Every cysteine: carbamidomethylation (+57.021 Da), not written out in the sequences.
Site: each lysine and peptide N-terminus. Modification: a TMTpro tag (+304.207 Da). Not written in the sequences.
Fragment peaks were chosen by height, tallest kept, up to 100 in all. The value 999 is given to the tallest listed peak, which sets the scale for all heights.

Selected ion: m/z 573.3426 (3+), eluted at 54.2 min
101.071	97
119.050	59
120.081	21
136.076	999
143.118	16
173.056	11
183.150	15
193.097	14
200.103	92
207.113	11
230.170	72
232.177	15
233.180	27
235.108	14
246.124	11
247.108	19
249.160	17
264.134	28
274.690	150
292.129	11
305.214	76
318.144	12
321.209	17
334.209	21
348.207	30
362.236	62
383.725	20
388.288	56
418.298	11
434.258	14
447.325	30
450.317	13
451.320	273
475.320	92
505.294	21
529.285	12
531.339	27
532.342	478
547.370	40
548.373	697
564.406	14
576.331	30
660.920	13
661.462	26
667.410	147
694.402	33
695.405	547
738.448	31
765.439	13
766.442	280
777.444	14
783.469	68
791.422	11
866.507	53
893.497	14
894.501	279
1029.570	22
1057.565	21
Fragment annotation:
y1 +K: 451.320
y2 +P: 548.373
y2 2+: 274.690
y3 +L: 661.462
b1 +G: 362.236
b2 +L: 475.320
b3 +G: 532.342
b4 +Y: 695.405
b5 +A: 766.442
b6 +Q: 894.501
b7 +Y: 1057.565
a2: 447.325
a4: 667.410
a5: 738.448
a6: 866.507
a7: 1029.570
internal AQ: 200.103
internal YA-CO: 207.113
internal YA: 235.108
internal QY-CO: 264.134
internal QY: 292.129
imm Q: 101.071
imm Y: 136.076
whole tag: 305.214
First choice: GLGYAQYLPK
Est. probability: 99%
Competing matches: none found
From protein: Mitochondrial inner membrane m-AAA protease component AFG3L2 (AFG3L2, Q9Y4W6)
Location: 602-611
Neutral mass: 1717.006 Da

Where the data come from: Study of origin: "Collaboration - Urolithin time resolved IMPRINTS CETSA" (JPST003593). The sample was obtained from Homo sapiens. Digestion: trypsin. Which instrument and fragmentation? Q Exactive and HCD.